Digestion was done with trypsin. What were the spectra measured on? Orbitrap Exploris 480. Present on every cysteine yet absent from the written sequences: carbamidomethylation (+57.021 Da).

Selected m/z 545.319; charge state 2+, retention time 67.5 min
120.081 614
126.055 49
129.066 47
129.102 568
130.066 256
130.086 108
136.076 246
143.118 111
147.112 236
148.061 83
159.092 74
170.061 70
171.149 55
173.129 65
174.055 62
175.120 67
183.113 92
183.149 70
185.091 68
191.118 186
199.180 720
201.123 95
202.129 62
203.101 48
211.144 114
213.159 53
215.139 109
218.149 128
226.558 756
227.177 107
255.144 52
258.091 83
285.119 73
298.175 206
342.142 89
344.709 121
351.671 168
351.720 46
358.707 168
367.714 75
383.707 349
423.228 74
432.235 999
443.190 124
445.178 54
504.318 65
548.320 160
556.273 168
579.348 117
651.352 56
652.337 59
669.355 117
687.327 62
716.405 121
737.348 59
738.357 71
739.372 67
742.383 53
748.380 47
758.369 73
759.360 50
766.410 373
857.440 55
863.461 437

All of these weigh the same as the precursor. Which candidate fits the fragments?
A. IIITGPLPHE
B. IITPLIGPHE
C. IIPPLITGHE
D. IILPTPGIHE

Option C: IIPPLITGHE. b and y ions matched to peaks: 5 for A, 5 for B, 11 for C and 5 for D.

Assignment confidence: very high, 99%
Explained peaks:
y1: 148.061
a2: 199.180
b2: 227.177
y2: 285.119
y3: 342.142
y7 2+: 383.707
y8-H2O 2+: 423.228
y8 2+: 432.235
y4: 443.190
y5: 556.273
int. PPLITG: 579.348
y6-H2O: 651.352
y6: 669.355
y7: 766.410
y8: 863.461